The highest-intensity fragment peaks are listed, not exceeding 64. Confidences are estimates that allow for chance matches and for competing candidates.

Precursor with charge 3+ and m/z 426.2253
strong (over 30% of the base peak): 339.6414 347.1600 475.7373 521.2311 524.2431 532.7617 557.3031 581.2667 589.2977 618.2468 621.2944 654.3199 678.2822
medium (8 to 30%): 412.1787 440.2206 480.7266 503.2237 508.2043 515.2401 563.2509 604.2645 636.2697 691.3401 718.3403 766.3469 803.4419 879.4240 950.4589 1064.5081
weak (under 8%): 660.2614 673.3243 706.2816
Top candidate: VINALANPIDGR + an aluminium ion in place of three protons (+23.958 Da) (site open)
Chance of being right: 0.90
Other possibilities: nothing close
Source protein: ATP synthase subunit alpha, chloroplastic (atpA, P56757) | Location: 108-119 | Organism: Arabidopsis thaliana
Annotation: y6-NH3++ = 339.6414; y8++ = 440.2206; y9++ = 475.7373; y10-NH3++ = 524.2431; y10++ = 532.7617; y5-H2O = 563.2509; y5 = 581.2667; y11++ = 589.2977; y6-NH3 = 678.2822; y7 = 766.3469; y8 = 879.4240; y9 = 950.4589; y10 = 1064.5081

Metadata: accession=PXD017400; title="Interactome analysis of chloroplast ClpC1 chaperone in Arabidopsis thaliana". Organism(s): Arabidopsis thaliana. Sample conditions: material: rosette leaf, StrepTactin affinity eluate. Digestion protease: trypsin. Data acquired on Q Exactive.